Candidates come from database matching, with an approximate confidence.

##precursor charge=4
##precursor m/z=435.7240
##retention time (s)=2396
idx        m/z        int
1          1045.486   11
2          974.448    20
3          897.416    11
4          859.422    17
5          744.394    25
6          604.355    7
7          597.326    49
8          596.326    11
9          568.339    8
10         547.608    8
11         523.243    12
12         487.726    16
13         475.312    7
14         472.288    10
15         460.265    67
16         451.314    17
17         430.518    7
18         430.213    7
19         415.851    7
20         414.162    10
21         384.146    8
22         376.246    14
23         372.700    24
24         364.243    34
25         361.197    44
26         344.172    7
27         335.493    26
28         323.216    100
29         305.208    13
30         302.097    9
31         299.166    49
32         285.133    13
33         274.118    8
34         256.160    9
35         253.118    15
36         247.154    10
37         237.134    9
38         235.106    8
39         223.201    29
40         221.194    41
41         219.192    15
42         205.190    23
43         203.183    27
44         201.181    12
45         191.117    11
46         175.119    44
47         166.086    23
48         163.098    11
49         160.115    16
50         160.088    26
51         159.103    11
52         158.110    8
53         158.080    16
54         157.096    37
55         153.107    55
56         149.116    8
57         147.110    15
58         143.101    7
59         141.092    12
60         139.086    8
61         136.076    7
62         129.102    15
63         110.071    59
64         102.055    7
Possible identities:
* [iTRAQ8plex]-VGSFADDFHVWR (secure)
PTMs: an iTRAQ 8-plex tag on the N-terminus; Formula: C74[13C]7H114N21[15N]O21; Calculated monoisotopic mass: 1738.8734 Da; Precursor mass error: -3.7 ppm; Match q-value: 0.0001; Measured neutral mass: 1738.867 Da; Residues the ladder does not order: V1-F4
Peak annotations:
  110.071 Imm-H
  175.119 y1
  299.166 y4 2+
  302.097 internal ADD
  344.172 y2-NH3
  361.197 y2
  372.700 y5 2+
  430.213 y6 2+
  460.265 y3
  487.726 y7 2+
  523.243 y8 2+
  597.326 y4
  744.394 y5
  859.422 y6
  974.448 y7
  1045.486 y8

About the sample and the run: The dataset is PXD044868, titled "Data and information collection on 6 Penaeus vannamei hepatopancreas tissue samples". The sample derives from Penaeus vannamei. Sample details: material: hepatopancreas; treatment: white spot syndrome virus infection; time: 12 h post infection. The peptides come from proteins digested with trypsin. The spectra were recorded on Q Exactive HF.